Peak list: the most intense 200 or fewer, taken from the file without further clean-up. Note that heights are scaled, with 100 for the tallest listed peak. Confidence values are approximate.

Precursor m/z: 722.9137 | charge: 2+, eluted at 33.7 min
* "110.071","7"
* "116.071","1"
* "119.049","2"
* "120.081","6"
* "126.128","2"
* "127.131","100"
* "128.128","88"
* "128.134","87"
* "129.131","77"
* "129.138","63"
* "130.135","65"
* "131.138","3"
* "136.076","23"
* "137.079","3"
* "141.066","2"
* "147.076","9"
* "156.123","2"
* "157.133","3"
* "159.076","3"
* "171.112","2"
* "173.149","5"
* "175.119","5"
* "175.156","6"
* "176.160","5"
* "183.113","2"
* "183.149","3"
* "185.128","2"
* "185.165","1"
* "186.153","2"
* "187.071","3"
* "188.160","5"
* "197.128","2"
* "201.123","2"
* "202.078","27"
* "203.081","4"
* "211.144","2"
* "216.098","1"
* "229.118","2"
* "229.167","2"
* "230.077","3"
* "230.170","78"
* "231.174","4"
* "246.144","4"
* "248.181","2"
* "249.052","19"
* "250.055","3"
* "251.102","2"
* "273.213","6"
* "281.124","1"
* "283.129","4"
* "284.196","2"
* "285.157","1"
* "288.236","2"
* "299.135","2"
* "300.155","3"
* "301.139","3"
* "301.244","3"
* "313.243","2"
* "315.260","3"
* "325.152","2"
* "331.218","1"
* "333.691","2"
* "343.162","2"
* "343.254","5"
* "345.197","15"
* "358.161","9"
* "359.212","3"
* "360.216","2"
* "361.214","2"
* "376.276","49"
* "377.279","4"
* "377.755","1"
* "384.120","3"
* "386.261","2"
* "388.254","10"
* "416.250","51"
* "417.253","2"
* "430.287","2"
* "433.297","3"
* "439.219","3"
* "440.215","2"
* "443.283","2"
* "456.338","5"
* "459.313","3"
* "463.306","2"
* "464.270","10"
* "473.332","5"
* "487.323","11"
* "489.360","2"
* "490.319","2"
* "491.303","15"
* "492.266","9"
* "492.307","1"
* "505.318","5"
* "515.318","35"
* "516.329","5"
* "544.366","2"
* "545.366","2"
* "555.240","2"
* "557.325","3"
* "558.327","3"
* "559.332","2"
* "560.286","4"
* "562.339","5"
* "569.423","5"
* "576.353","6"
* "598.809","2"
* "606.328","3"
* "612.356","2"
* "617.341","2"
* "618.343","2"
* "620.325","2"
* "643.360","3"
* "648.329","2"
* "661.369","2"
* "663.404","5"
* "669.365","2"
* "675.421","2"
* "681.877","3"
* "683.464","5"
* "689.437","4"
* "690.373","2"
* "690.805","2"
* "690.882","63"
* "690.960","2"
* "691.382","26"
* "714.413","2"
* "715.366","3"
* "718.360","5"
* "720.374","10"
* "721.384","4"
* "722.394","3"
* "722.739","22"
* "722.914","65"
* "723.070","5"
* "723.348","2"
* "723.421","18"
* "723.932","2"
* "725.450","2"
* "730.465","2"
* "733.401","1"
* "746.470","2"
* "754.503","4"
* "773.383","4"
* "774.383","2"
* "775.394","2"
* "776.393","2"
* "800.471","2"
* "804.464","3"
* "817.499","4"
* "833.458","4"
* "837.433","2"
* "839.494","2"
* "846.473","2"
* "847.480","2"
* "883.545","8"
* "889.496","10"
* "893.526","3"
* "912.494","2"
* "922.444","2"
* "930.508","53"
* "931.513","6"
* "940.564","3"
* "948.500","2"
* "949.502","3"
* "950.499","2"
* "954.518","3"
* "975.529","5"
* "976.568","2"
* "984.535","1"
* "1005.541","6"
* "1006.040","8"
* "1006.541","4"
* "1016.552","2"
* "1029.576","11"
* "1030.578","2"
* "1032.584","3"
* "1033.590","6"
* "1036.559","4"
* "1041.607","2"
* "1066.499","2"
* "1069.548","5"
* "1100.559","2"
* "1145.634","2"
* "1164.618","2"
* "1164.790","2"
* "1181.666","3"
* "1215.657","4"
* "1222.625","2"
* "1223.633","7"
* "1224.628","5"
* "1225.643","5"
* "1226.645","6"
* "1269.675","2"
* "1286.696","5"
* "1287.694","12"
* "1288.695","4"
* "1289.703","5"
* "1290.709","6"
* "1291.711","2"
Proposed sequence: (tmt)-WVPLNDDK(tmt), probability 0.99
PTMs: a TMT 6/10/11-plex tag on the N-terminus and a TMT 6/10/11-plex tag on K8; Elemental formula: C61[13C]8H107N13[15N]2O18; Error: +0.1 ppm; Share of listed intensity explained: 57%; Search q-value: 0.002; Residues whose order the peaks leave open: none
Peaks accounted for:
127.131,tag reporter
128.128,tag reporter
128.134,tag reporter
230.170,whole tag
129.131,tag reporter
130.135,tag reporter
722.914,parent++
129.138,tag reporter
930.508,y6
416.250,b1
376.276,y1
515.318,b2
723.421,parent++ isotope
491.303,y2
1029.576,y7
487.323,a2
720.374,y4
388.254,a1
931.513,y6 isotope
1069.548,b7
377.279,y1 isotope
833.458,y5
721.384,y4 isotope
231.174,whole tag isotope
954.518,b6
131.138,tag reporter
606.328,y3
722.394,y4 2nd isotope
1030.578,y7 isotope
839.494,b5
555.240,int PLNDD
417.253,b1 isotope
912.494,y6-H2O
343.162,int LND
440.215,int PLND
126.128,tag reporter
725.450,b4
492.307,y2 isotope

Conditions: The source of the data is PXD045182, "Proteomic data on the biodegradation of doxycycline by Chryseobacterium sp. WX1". Derived from Chryseobacterium sp. P567. Sample conditions: strain: WX1; material: cells; time: 24 h; medium: doxycycline degradation medium. Cleavage enzyme: trypsin. Which instrument and fragmentation? Orbitrap Exploris 480 and HCD.